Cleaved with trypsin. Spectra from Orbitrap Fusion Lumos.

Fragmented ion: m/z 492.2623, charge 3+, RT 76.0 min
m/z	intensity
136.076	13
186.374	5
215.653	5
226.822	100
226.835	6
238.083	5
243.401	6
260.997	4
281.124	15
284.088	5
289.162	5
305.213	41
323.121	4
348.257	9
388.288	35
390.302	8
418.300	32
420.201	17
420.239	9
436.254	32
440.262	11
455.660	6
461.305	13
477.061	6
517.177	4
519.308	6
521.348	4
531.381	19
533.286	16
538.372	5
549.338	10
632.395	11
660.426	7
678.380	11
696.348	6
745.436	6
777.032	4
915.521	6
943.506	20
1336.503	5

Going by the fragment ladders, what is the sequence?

In neutral form, the 3+ precursor at m/z 492.2623 has a mass of 1473.765 Da.

Reading the y ions from the C-terminus, with water plus a proton (19.018) as the start:
y2 289.162: +270.144 = a gap consistent with N + R
y3 420.201: +131.039 = M
y4 533.286: +113.085 = L/I
y5 696.348: +163.062 = Y
From the last y ion to the intact peptide (MH+): 778.42 = a stretch of undetermined residues

Here is the b series, read from the N-terminus and starting from a proton (1.007):
b1 436.254: +435.247 = M with the terminal +304.21
b2 549.338: +113.084 = L/I
b3 678.380: +129.042 = E

b 678.380 plus y 696.348 differs from the neutral mass plus two protons by 101.05 = T

So far the sequence reads [TMTpro]-MLETYLM[gap 270.144], with masses in place of the unread parts. Mass does not tell L from I, so L stands for either.

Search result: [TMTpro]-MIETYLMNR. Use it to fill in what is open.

270.144 = NR (calculated 270.144)
Total: 1473.764 Da calculated, 1473.765 Da from the precursor.

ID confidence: high, 99%
Peak labels:
136.08	Imm-Y
289.16	y2+
305.21	whole tag
420.20	y3+
436.25	b1+
521.35	a2+
533.29	y4+
549.34	b2+
678.38	b3+
696.35	y5+